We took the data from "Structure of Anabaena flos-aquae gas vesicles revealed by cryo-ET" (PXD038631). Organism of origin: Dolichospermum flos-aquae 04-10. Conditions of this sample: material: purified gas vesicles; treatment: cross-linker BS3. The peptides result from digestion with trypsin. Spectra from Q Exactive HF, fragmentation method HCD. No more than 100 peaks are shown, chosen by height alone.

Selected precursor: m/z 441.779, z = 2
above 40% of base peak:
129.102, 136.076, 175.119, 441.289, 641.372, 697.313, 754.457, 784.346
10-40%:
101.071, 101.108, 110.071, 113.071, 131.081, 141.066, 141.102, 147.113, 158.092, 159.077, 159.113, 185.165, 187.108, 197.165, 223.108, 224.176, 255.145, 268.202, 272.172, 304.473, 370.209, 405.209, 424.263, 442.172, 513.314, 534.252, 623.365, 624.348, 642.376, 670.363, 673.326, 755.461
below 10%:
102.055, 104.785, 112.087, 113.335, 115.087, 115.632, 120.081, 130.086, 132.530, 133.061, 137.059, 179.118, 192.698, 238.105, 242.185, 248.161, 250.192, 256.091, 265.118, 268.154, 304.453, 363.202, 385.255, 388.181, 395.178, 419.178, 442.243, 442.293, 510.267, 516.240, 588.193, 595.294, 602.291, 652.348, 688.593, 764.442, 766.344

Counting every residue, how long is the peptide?
Residue count: 7.

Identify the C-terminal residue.
That is arginine (R).

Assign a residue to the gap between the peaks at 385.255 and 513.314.
Difference 128.059, in line with glutamine (Q) (residue mass 128.059).

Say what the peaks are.
y1 +R = 175.119, y2 +P = 272.172, y3 +L = 385.255, y4 +Q = 513.314, y5 +Q = 641.372, y6 +I = 754.457, b2 +KI = 242.185, y1-NH3 = 158.092, y2-NH3 = 255.145, y5-NH3 = 624.348, b2-H2O = 224.176, a1 = 101.108, internal IQQ = 370.209, Q immonium = 101.071, R-NH3 immonium = 112.087, y5 iso1 = 642.376, y6 iso1 = 755.461

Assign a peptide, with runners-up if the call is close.
KIQQLPR (confident)

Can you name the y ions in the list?
y1, y2, y3, y4, y5 and y6.

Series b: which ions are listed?
b2.

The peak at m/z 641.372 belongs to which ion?
That peak, m/z 641.372, is y5: the last 5 residues (QQLPR), charge 1+.

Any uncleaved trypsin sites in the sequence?
Missed cleavage count: 1; located after K1.